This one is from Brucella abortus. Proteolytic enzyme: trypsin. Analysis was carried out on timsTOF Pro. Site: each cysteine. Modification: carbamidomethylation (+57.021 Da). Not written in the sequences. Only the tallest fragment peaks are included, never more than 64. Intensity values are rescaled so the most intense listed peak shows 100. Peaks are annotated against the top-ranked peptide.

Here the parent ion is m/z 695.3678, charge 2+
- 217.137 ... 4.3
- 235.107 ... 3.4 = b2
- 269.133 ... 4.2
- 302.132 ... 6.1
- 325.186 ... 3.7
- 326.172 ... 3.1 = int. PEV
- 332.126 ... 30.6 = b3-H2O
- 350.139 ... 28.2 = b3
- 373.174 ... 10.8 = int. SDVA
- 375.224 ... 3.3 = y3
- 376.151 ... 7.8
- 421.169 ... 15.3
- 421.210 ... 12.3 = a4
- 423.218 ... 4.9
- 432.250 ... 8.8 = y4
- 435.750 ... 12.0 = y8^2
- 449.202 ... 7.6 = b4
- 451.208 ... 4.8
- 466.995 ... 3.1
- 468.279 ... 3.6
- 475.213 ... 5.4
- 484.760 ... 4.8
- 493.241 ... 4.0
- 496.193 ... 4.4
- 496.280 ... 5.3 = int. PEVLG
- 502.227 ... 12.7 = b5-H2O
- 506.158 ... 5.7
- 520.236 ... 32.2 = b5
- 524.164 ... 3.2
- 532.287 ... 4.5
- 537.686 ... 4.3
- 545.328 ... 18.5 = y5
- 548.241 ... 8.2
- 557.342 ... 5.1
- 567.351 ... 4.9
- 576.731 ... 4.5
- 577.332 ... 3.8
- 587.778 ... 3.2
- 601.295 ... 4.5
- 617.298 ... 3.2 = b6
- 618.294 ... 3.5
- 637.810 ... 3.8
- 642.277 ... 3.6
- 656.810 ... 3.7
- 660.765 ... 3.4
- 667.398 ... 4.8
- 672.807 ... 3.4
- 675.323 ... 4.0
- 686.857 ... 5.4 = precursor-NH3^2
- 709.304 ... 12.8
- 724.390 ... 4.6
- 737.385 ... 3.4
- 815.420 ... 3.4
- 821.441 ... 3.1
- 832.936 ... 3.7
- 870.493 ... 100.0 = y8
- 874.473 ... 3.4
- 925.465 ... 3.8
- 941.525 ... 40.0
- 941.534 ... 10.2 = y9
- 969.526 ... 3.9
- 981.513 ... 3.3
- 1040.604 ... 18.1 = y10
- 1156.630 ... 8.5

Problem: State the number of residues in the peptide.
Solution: Its length is 13 residues.

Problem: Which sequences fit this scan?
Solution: FSDVAPEVLGVEK - 99%

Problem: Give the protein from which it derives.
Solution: nitrate reductase (quinone) (narG, Q577B4), residues 835 to 847.

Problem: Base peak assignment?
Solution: Peak m/z 870.493 -> y8: the last 8 residues (PEVLGVEK), charge 1+.